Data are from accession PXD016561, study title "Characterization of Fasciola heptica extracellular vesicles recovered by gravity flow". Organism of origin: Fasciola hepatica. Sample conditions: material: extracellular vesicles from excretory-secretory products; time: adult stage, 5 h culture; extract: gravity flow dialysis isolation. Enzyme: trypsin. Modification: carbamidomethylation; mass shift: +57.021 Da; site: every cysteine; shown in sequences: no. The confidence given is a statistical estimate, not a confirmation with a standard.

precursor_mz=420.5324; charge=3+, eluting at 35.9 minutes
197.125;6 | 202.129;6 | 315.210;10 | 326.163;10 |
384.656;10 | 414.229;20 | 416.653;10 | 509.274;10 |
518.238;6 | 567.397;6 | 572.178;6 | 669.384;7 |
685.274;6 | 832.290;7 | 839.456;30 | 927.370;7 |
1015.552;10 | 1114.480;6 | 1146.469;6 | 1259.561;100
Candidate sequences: {"LM[Oxidation]HDGDM[Oxidation]LPAK": "90%"}
Molecular formula: C52H86N14O18S2
Theoretical neutral mass: 1258.5686 Da
Precursor mass error: +5.4 ppm
Share of listed intensity explained: 13%
Source protein: DM9 domain-containing protein (D915_003994, A0A4E0R8Y4)
Location: 70-80
Protein's organism: Fasciola hepatica
Measured neutral mass: 1258.575 Da
Order not shown by the fragments: M2-D6, L8-K11
Marked peaks: b7^2 (416.65), b6 (685.27), b7 (832.29), b8-H2O (927.37), y10 (1146.47)